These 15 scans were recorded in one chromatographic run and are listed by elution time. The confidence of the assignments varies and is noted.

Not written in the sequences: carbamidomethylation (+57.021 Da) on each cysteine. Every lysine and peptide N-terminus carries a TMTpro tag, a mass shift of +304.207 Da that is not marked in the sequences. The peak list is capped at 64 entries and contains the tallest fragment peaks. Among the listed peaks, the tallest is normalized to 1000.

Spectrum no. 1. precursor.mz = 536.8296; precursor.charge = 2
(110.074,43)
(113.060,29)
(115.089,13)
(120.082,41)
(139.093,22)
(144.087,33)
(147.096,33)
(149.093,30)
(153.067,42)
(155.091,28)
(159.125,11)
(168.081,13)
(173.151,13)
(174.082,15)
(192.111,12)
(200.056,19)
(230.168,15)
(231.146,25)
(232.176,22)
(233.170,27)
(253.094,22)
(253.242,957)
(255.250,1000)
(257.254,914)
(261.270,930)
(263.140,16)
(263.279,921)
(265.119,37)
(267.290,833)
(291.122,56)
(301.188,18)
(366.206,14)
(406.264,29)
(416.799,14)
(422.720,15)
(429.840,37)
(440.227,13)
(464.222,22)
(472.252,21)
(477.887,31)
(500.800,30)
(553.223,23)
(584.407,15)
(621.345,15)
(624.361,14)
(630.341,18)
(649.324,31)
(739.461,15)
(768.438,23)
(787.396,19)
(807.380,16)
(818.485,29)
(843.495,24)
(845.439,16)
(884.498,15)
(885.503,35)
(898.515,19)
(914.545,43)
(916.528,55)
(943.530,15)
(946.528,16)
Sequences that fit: not identified
Observed mass: 1071.645 Da

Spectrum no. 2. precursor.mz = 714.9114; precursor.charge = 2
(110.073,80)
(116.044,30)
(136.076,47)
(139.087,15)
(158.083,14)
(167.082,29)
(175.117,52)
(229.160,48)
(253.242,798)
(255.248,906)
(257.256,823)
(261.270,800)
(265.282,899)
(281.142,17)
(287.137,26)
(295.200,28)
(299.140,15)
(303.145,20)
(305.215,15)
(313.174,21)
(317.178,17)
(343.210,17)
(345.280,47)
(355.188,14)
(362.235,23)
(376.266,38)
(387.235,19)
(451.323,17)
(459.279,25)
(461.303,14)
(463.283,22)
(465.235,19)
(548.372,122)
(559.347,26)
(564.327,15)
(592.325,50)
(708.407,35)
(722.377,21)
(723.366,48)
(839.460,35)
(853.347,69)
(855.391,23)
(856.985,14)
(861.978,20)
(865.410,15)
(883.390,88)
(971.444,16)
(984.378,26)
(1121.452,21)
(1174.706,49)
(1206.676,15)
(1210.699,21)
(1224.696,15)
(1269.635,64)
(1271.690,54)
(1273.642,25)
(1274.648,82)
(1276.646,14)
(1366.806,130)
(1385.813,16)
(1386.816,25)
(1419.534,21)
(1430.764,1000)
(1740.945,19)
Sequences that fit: unidentified
Observed mass: 1427.808 Da

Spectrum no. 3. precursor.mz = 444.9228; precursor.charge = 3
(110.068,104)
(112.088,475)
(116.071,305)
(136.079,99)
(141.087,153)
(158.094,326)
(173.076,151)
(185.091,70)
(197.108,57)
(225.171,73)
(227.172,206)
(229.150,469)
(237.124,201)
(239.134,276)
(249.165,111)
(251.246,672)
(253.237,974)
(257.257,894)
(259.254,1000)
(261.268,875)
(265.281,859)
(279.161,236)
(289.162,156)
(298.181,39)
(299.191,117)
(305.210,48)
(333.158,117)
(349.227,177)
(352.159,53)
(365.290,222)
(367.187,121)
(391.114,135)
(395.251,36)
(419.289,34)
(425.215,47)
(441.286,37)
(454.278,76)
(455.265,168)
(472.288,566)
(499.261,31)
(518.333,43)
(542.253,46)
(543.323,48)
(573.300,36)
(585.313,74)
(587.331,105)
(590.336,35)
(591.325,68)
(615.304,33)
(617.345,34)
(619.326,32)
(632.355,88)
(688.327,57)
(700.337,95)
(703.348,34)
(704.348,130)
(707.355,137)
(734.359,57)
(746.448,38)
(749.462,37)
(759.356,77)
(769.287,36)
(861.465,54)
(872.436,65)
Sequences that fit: {"RLGDDPLSR": 0.45}
Observed mass: 1331.747 Da
Ion assignments: y1-NH3 = 158.094, whole tag = 305.210, y4-H2O = 454.278, y4-NH3 = 455.265, y4 = 472.288, b4 = 746.448, y7 = 759.356, b5 = 861.465, y8 = 872.436

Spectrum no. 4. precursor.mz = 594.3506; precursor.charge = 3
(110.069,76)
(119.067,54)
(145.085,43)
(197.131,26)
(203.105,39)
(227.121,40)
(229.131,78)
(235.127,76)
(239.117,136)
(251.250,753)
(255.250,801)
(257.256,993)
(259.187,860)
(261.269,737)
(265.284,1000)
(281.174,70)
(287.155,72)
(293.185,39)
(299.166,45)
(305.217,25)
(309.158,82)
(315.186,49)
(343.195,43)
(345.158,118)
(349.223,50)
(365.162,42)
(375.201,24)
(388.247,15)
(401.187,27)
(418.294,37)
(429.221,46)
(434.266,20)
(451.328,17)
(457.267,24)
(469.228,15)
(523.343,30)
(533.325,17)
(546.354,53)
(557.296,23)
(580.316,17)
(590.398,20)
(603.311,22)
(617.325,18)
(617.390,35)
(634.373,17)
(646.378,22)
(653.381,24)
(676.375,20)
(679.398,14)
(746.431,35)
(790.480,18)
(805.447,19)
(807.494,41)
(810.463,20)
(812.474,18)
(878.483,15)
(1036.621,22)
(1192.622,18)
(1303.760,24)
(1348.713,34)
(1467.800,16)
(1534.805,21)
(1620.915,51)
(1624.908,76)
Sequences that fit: {"LQAELDEARK": 0.75}
Observed mass: 1780.030 Da
Ion assignments: b1 = 418.294, b2 = 546.354, b3 = 617.390, b4 = 746.431, y4 = 807.494

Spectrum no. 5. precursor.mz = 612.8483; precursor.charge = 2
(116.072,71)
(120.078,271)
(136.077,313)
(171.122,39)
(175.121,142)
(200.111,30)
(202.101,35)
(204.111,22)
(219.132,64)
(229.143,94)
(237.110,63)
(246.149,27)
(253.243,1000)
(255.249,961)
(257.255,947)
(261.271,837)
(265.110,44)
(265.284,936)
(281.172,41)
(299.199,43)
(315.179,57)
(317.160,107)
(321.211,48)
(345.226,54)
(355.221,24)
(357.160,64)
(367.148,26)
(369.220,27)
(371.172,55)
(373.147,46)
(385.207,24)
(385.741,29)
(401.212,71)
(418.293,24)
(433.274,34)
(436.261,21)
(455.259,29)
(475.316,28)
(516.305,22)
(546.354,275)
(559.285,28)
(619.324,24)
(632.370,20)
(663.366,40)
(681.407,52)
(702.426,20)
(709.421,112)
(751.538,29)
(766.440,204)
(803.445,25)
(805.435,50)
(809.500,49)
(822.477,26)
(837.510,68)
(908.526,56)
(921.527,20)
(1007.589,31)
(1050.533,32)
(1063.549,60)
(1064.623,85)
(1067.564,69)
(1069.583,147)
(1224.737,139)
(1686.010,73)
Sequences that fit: none found
Observed mass: 1223.682 Da

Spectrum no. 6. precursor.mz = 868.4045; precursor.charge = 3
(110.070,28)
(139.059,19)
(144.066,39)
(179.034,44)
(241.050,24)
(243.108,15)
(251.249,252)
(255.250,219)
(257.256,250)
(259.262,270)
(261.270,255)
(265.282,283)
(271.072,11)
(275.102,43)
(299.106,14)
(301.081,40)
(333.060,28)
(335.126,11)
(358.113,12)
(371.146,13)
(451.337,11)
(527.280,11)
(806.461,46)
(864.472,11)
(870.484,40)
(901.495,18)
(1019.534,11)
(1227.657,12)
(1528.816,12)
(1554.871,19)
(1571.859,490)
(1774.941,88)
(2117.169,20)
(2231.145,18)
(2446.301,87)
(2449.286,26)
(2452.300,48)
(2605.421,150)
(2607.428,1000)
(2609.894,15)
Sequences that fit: no peptide assigned
Observed mass: 2602.192 Da

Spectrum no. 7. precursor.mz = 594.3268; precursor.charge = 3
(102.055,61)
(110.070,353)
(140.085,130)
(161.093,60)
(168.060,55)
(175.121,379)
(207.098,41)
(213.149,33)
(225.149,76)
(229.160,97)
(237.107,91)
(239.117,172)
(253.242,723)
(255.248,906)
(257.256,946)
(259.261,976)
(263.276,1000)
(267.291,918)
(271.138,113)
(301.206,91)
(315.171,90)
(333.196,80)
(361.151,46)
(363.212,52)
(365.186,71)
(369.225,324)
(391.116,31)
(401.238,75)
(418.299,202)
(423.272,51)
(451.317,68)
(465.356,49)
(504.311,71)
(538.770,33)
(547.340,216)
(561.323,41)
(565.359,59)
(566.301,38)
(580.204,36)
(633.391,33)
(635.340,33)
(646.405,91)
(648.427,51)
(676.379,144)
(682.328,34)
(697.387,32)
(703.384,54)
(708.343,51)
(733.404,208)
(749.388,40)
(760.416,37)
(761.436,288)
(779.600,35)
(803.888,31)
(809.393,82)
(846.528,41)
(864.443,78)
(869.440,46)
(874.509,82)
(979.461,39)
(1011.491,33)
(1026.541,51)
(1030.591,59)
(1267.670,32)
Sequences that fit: unknown
Observed mass: 1779.959 Da
A peptide near this m/z would explain some peaks: IEVDLVTHSDPPR, 3+, precursor 594.66. Ions: y1 = 175.121, y3 = 369.225, b2 = 547.340, b3 = 646.405, y6 = 708.343, b4 = 761.436, y7 = 809.393

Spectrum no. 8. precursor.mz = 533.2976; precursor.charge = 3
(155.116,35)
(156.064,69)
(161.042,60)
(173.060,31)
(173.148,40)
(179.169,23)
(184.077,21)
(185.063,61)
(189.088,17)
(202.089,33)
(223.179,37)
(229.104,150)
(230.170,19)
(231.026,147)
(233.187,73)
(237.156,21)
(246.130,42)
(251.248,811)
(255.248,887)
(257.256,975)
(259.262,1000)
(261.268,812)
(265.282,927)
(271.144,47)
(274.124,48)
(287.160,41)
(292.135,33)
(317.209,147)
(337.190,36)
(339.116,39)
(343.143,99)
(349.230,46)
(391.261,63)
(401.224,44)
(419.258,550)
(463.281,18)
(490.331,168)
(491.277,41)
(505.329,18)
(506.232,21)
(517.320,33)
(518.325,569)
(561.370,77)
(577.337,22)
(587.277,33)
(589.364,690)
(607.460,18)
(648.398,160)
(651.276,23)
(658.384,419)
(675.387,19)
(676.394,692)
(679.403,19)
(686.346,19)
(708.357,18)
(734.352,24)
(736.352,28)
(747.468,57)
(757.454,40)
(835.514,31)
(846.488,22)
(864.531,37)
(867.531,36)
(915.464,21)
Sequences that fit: unidentified
Observed mass: 1596.871 Da

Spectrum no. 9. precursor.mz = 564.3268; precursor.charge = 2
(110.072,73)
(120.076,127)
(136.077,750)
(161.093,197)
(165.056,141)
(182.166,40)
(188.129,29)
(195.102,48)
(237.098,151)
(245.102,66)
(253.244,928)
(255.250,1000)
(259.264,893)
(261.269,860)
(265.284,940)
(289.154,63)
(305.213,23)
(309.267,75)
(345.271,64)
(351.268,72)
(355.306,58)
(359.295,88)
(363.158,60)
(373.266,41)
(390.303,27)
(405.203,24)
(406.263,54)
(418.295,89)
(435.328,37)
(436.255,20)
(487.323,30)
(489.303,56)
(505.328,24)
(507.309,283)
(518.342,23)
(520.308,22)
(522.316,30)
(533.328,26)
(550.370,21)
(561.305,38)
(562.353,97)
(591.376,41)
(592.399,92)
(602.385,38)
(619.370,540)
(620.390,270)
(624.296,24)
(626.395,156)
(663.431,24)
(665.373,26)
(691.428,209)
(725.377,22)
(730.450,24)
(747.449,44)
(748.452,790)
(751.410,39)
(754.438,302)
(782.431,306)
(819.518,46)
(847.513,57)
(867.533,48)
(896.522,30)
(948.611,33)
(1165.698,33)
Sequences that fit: no reliable match
Observed mass: 1126.639 Da

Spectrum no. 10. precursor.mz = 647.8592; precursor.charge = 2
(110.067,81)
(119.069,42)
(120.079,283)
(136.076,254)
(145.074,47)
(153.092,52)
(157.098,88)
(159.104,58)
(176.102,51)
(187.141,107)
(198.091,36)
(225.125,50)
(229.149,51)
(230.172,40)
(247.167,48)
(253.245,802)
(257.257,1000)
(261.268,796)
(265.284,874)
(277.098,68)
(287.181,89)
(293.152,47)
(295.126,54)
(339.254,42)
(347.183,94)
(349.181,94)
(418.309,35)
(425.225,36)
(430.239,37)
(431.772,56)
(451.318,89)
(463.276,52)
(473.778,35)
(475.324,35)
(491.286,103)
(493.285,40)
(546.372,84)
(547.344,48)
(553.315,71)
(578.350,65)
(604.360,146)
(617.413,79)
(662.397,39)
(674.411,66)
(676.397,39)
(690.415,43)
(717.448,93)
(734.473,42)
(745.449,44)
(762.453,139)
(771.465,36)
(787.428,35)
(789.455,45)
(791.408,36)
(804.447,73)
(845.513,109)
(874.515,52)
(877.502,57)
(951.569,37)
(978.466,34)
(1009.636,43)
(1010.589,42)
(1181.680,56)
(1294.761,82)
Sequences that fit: unknown
Observed mass: 1293.704 Da

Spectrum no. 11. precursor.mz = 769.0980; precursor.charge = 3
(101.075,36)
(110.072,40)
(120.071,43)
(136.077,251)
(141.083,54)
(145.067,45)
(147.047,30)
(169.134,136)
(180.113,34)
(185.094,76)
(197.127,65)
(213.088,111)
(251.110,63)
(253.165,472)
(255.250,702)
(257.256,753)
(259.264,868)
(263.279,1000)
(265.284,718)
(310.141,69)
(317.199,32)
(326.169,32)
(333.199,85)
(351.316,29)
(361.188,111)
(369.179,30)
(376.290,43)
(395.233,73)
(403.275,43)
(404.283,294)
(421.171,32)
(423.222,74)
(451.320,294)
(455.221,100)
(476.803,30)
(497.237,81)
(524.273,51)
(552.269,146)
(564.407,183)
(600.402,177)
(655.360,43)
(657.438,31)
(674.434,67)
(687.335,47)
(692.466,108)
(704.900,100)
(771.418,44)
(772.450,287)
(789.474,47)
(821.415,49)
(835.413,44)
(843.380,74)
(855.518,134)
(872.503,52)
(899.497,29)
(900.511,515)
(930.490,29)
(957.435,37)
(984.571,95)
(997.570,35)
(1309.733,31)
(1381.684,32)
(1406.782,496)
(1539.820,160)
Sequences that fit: no confident match
Observed mass: 2304.272 Da
A peptide near this m/z would explain some peaks: VPVGDQPPDIEYQIK, 3+, precursor 769.43. Ions: y1 = 451.320, y2 = 564.407, b3 = 600.402, y3 = 692.466, b5 = 772.450, b6 = 900.511, y5 = 984.571, b7 = 997.570, y8 = 1309.733, y9 = 1406.782

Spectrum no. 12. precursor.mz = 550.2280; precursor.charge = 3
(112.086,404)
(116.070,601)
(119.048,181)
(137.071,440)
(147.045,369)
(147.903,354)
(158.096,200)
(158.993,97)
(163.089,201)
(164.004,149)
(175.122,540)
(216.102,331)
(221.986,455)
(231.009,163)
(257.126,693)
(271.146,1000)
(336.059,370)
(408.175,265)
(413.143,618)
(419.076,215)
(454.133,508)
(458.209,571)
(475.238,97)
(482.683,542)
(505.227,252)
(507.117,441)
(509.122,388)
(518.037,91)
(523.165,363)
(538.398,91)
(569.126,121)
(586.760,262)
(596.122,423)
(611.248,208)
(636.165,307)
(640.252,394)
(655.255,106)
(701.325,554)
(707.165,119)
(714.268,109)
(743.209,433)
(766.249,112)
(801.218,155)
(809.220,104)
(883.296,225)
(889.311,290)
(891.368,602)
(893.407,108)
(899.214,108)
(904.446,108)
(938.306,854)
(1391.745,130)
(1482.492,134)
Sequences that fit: unassigned
Observed mass: 1647.662 Da

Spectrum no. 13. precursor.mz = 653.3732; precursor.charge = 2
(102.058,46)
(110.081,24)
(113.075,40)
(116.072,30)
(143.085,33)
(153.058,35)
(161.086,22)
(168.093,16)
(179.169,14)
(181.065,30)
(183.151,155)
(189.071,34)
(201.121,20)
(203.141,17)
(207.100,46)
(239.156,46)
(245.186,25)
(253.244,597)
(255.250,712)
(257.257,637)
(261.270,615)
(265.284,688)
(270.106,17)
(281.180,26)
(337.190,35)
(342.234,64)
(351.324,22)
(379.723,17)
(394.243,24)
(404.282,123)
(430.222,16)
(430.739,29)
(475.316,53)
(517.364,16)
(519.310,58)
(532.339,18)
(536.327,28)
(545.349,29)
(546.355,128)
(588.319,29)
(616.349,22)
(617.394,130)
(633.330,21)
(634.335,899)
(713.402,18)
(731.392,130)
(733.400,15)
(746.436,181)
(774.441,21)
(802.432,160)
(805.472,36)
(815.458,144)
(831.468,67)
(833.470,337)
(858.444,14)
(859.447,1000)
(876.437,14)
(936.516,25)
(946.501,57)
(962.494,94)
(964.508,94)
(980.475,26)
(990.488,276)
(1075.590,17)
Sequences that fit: unknown
Observed mass: 1304.732 Da

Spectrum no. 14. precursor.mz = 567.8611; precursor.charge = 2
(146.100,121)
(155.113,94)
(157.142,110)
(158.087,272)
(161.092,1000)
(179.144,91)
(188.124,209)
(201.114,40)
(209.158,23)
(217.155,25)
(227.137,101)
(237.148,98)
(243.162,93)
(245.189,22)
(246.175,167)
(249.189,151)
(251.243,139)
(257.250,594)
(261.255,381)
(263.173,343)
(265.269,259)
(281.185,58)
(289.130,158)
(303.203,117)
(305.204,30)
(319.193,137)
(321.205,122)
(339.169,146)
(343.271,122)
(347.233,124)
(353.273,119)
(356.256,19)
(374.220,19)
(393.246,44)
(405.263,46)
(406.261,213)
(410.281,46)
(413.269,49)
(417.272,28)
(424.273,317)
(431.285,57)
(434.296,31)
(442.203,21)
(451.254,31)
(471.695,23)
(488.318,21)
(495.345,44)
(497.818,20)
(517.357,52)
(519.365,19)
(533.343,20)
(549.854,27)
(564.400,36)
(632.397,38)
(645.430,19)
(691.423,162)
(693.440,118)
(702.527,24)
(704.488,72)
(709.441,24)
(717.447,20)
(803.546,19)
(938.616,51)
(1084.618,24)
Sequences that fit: no reliable match
Observed mass: 1133.708 Da

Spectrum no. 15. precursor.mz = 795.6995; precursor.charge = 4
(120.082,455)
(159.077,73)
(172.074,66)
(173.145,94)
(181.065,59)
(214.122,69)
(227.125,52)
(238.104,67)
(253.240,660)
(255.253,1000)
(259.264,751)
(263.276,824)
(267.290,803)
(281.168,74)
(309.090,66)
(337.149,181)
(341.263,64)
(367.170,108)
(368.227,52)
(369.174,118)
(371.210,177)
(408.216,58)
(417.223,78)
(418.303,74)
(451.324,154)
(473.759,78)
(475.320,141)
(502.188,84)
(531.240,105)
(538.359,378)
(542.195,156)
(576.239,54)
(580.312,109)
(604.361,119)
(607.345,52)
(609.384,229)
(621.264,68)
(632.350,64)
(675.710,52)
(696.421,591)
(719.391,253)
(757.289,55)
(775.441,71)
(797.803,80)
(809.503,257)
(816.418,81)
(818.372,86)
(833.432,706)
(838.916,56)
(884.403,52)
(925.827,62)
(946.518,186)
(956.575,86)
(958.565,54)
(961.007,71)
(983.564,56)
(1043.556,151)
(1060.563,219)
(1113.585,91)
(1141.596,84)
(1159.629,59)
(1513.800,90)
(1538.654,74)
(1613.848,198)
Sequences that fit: {"LGEDEEELSELQLRLLALQSASK": 0.85}
Monoisotopic mass: 3178.7582 Da | Observed mass: 3178.769 Da
Ion assignments: b1 = 418.303, y1 = 451.324, b2 = 475.320, y2 = 538.359, b3 = 604.361, y3 = 609.384, y4 = 696.421, b4 = 719.391, b17-NH3++ = 1113.585

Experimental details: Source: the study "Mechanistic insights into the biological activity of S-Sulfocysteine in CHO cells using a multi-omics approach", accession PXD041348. The specimen is from Cricetulus griseus. Sample details: run type: fraction series; strain: CHO-K1 GS; material: cells; extract: tryptic peptides, high pH reversed-phase fraction; fraction: fraction 2. Proteins were proteolysed with trypsin. Measurements were performed with timsTOF Pro as the instrument.